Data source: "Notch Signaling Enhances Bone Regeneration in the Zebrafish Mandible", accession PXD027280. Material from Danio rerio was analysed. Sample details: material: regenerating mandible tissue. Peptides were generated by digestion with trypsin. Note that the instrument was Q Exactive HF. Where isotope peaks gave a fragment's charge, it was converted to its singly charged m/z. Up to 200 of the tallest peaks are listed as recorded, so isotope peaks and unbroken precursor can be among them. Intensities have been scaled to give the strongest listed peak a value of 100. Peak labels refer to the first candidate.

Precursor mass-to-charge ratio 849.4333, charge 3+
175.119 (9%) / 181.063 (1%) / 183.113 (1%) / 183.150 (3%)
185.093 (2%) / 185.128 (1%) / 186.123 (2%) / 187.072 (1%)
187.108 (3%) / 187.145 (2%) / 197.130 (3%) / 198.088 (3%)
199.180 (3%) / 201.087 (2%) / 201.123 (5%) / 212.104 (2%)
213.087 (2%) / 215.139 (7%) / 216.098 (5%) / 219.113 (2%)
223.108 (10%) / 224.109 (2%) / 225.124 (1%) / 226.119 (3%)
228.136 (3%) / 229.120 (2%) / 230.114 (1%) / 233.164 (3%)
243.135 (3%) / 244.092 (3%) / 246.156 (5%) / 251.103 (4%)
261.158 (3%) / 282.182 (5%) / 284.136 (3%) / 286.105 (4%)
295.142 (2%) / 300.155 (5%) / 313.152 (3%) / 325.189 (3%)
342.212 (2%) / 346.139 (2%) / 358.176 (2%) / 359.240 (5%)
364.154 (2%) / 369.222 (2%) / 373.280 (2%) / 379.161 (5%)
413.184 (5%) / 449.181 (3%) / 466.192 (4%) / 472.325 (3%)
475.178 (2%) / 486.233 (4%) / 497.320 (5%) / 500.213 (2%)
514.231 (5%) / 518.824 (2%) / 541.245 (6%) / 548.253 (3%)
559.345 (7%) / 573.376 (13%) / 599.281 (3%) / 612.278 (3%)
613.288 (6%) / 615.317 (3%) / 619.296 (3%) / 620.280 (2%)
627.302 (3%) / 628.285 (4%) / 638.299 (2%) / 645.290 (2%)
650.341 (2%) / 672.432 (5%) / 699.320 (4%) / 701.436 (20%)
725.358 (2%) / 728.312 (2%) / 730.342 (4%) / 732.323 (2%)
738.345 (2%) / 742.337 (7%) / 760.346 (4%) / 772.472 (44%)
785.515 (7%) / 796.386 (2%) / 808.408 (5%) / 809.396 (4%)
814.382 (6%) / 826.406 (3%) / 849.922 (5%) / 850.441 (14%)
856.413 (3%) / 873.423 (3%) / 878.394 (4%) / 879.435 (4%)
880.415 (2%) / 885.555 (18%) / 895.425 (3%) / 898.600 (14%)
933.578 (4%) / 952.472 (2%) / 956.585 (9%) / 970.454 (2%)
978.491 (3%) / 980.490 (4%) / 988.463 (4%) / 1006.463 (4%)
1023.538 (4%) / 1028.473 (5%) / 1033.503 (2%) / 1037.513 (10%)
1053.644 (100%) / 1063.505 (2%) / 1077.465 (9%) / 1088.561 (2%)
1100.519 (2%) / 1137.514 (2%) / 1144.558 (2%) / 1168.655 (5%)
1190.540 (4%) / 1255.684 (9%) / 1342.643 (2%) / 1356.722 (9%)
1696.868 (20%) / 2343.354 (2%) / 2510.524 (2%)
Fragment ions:
175.119 → y1
246.156 → y2
359.240 → y3
472.325 → y4
573.376 → y5
701.436 → y6
772.472 → y7
885.555 → y8
956.585 → y9
1053.644 → y10
1168.655 → y11
1255.684 → y12
1356.722 → y13
251.103 → b2
379.161 → b3
466.192 → b4
1077.465 → b9
1190.540 → b10
342.212 → y3-NH3
223.108 → a2
185.093 → internal SP
185.128 → internal AL
187.145 → internal LT-CO
197.130 → internal LT-H2O
198.088 → internal QS-H2O
212.104 → internal QT-H2O
213.087 → internal DP
215.139 → internal LT
216.098 → internal QS
230.114 → internal QT
282.182 → internal PAL
295.142 → internal QSP-H2O
313.152 → internal QSP
413.184 → internal PWE
500.213 → internal SPWE
541.245 → internal PWEQ
612.278 → internal PWEQA
725.358 → internal PWEQAL
224.109 → a2 M+1
Potential peptides:
1) SYQSPWEQALTSDPALAQTLLAR: 99%
Modifications: none | Molecular formula: C113H176N30O37 | Theoretical neutral mass: 2545.2813 Da | Precursor mass error: -1.3 ppm | Bond coverage: 17 of 22 | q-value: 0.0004 | Source protein: Myozenin 2 (myoz2a, Q6P2T2) | Neutral mass: 2545.278 Da